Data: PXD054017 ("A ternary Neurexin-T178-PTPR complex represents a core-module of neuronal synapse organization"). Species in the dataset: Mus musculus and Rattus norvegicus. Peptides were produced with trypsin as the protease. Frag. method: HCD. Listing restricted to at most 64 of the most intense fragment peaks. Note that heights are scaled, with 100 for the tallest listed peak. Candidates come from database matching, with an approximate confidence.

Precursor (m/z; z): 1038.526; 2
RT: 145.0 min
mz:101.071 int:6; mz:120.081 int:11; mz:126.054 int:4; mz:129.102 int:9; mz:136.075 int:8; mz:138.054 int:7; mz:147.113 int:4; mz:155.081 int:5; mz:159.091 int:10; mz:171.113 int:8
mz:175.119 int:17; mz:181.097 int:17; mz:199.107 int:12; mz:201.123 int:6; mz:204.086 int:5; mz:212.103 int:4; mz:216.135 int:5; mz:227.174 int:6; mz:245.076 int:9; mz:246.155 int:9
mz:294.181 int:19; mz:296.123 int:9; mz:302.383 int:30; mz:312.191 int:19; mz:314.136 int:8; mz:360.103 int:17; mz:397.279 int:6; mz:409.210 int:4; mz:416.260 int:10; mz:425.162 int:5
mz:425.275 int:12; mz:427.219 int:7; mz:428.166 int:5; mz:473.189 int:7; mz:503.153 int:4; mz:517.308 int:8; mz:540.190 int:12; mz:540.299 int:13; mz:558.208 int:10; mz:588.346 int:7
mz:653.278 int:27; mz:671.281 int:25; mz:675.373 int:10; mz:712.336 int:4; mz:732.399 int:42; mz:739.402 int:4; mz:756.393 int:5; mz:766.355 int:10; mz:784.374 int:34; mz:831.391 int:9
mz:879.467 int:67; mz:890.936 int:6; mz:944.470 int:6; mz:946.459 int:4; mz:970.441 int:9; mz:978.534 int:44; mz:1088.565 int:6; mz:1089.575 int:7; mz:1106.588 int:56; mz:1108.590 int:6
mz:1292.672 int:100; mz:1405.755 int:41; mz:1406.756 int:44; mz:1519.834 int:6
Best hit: DEDPTLLWQVFGSATGLAR
Assignment confidence: 99%
Formula: C93H142N24O30
Calculated mass: 2075.0324 Da
Intensity explained: 81%
Order not shown by the fragments: D1-E2, P4-T5, G16-L17
Peak identities: 101.071 Q immonium; 120.081 F immonium; 159.091 W immonium; 171.113 internal GL; 175.119 y1; 181.097 internal PT-18; 199.107 internal PT; 227.174 internal LL; 245.076 b2; 246.155 y2; 294.181 internal PTL-18; 296.123 internal DPT-18; 312.191 internal PTL; 314.136 internal DPT; 360.103 b3; 416.260 y4; 425.275 internal PTLL; 427.219 internal DPTL; 517.308 y5; 540.190 b5-18; 558.208 b5; 588.346 y6; 653.278 b6-18; 671.281 b6; 675.373 y7; 732.399 y8; 739.402 internal PTLLWQ; 766.355 b7-18; 784.374 b7; 879.467 y9; 970.441 b8; 978.534 y10; 1089.575 y11-17; 1106.588 y11; 1292.672 y12; 1405.755 y13; 1406.756 y13 isotope